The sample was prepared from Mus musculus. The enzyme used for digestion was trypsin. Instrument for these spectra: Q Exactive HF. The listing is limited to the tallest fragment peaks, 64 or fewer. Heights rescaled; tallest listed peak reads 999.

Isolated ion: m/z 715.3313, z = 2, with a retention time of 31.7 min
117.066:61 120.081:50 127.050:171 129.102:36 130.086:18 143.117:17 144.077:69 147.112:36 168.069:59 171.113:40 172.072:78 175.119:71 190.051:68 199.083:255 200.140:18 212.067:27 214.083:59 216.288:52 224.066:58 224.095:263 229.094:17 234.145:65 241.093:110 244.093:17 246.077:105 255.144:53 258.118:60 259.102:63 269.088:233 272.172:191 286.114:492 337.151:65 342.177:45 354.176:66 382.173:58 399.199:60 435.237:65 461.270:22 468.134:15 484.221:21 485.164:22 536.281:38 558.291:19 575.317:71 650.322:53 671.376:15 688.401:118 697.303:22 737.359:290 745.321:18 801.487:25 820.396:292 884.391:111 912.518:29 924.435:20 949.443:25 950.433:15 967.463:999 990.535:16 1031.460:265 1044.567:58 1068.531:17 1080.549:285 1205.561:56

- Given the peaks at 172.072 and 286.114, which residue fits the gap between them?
  gap=114.042; residue=asparagine (N); residue mass=114.043

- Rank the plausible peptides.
  (cam)-NNIFM(ox)SNTYPR [0.85]

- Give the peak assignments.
  175.119: y1
272.172: y2
435.237: y3
536.281: y4
650.322: y5
737.359: y6
884.391: y7
1031.460: y8
172.072: b1
286.114: b2
399.199: b3
255.144: y2-NH3
820.396: y7-CH4SO
967.463: y8-CH4SO
1080.549: y9-CH4SO
269.088: b2-NH3
382.173: b3-NH3
144.077: a1
258.118: a2
120.081: imm(F)

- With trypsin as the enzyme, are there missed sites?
  Missed sites: 0.

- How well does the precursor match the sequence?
  Theoretical m/z = 715.3301, thus error = +1.7 ppm.

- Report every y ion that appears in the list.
  y1, y2, y3, y4, y5, y6, y7 and y8.

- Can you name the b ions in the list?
  b1, b2 and b3.